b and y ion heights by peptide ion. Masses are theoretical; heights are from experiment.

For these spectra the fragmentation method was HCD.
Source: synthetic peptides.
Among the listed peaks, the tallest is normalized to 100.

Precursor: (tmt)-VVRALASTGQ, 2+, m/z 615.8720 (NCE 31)
147.076 76 y(1)
204.098 76 y(2)
305.146 31 y(3)
329.239 37 b(1)
384.768 23 b(5)++
392.178 22 y(4)
420.287 26 b(6)++
428.307 12 b(2)
463.215 11 y(5)
463.803 32 b(7)++
514.327 54 b(8)++
542.837 100 b(9)++
576.299 5 y(6)
584.408 10 b(3)
647.336 4 y(7)
655.445 6 b(4)
768.529 15 b(5)
803.437 11 y(8)
839.566 22 b(6)
902.505 37 y(9)
926.598 20 b(7)
1027.646 19 b(8)
1084.668 32 b(9)

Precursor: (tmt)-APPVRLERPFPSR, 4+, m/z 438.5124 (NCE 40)
175.119 30 y(1)
180.106 2 y(3)++
262.151 5 y(2)
301.207 100 b(1)
302.166 1 y(5)++
359.204 35 y(3)
375.745 8 b(5)++
380.217 6 y(6)++
383.575 3 b(8)+++
398.260 14 b(2)
415.926 1 b(9)+++
432.287 2 b(6)++
444.738 2 y(7)++
451.930 2 y(11)+++
464.949 2 b(10)+++
484.281 15 y(12)+++
496.808 12 b(7)++
501.280 8 y(8)++
506.272 8 y(4)
526.310 2 b(12)+++
594.381 4 b(4)
603.325 25 y(5)
677.391 2 y(11)++
725.917 1 y(12)++

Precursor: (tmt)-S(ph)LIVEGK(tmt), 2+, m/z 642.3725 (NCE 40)
376.276 92 y(1)
397.169 29 b(1)
433.297 100 y(2)
562.340 78 y(3)
623.337 15 b(3)
661.408 82 y(4)
774.492 37 y(5)
887.576 20 y(6)

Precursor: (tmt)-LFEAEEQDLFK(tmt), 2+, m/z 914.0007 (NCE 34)
343.254 100 b(1)
376.276 84 y(1)
490.323 43 b(2)
523.344 46 y(2)
619.365 65 b(3)
636.428 89 y(3)
690.402 30 b(4)
751.455 23 y(4)
819.445 37 b(5)
879.514 20 y(5)
948.488 25 b(6)
1008.556 20 y(6)
1076.546 12 b(7)
1137.599 14 y(7)
1191.573 47 b(8)
1208.636 20 y(8)
1304.657 12 b(9)
1337.679 10 y(9)
1451.726 5 b(10)
1484.747 14 y(10)

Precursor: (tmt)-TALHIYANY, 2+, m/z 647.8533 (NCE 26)
182.081 3 y(1)
296.124 18 y(2)
326.703 91 b(4)++
367.161 6 y(3)
383.245 88 b(5)++
402.255 3 b(2)
464.776 88 b(6)++
500.295 100 b(7)++
515.339 25 b(3)
530.225 13 y(4)
557.316 90 b(8)++
643.309 4 y(5)
652.398 68 b(4)
765.482 47 b(5)
780.367 4 y(6)
928.545 14 b(6)
999.582 9 b(7)

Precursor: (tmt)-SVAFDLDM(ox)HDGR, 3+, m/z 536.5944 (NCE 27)
175.119 2 y(1)
232.140 41 y(2)
242.617 13 y(4)++
316.134 52 y(5)++
317.202 2 b(1)
347.167 20 y(3)
373.648 21 y(6)++
416.271 11 b(2)
430.190 81 y(7)++
484.226 37 y(4)
487.308 48 b(3)
487.703 10 y(8)++
561.238 6 y(9)++
631.262 14 y(5)
634.376 19 b(4)
688.821 35 b(10)++
717.332 2 b(11)++
746.289 27 y(6)
749.403 100 b(5)
859.373 5 y(7)
862.487 9 b(6)
974.400 4 y(8)
977.514 22 b(7)
1124.550 4 b(8)

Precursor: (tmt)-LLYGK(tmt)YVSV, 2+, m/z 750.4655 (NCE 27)
205.118 1 y(2)
343.254 37 b(1)
456.338 30 b(2)
517.344 14 b(5)++
598.876 27 b(6)++
619.402 14 b(3)
648.410 100 b(7)++
676.423 2 b(4)
691.926 41 b(8)++
824.508 2 y(5)
881.529 12 y(6)
1044.593 13 y(7)
1157.677 14 y(8)

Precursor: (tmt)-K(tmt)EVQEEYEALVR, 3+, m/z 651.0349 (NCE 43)
175.119 95 y(1)
274.187 10 y(2)
294.218 12 b(1)++
358.739 81 b(2)++
387.271 7 y(3)
408.273 20 b(3)++
458.309 72 y(4)
472.302 36 b(4)++
536.824 50 b(5)++
587.351 44 y(5)
587.428 4 b(1)
601.345 100 b(6)++
682.877 47 b(7)++
716.471 11 b(2)
747.398 62 b(8)++
750.414 25 y(6)
782.917 18 b(9)++
815.539 6 b(3)
879.457 20 y(7)
888.993 7 b(11)++
943.598 3 b(4)
1008.500 15 y(8)
1136.558 13 y(9)
1201.683 3 b(6)
1235.627 10 y(10)
1364.669 6 y(11)

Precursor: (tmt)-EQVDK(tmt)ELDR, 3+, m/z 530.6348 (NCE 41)
175.119 100 y(1)
290.146 5 y(2)
359.213 21 b(1)
403.230 17 y(3)
445.269 36 y(5)++
487.271 27 b(2)
502.782 4 y(6)++
529.816 17 b(5)++
532.273 4 y(4)
552.317 5 y(7)++
586.340 10 b(3)
594.337 28 b(6)++
616.346 10 y(8)++
650.879 5 b(7)++
701.367 36 b(4)
708.393 32 b(8)++
889.530 1 y(5)
1004.557 3 y(6)
1103.626 1 y(7)

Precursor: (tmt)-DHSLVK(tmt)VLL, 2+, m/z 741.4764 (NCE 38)
245.186 2 y(2)
345.197 72 b(1)
457.336 6 y(6)++
482.256 29 b(2)
569.288 24 b(3)
569.853 100 b(6)++
619.387 93 b(7)++
675.929 58 b(8)++
682.372 36 b(4)
701.512 29 y(4)
781.441 37 b(5)
800.581 19 y(5)
913.665 12 y(6)
1000.697 17 y(7)
1137.756 18 y(8)

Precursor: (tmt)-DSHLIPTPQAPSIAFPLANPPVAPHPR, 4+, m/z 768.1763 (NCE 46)
175.119 22 y(1)
205.119 2 y(3)++
253.645 2 y(4)++
272.172 17 y(2)
285.148 22 b(3)++
289.164 2 y(5)++
341.690 18 b(4)++
345.197 18 b(1)
387.224 3 y(7)++
398.232 11 b(5)++
409.231 3 y(3)
432.229 26 b(2)
435.751 8 y(8)++
497.282 9 b(7)++
506.283 24 y(4)
569.288 100 b(3)
577.320 20 y(5)
594.333 2 y(17)+++
609.838 13 b(9)++
645.356 18 b(10)++
676.389 12 y(6)
682.372 86 b(4)
737.399 5 b(12)++
773.442 42 y(7)
795.456 84 b(5)
870.494 55 y(8)
984.537 14 y(9)
993.557 10 b(7)
1043.580 3 b(18)++
1055.574 8 y(10)
1168.659 4 y(11)
1218.668 3 b(9)
1265.711 8 y(12)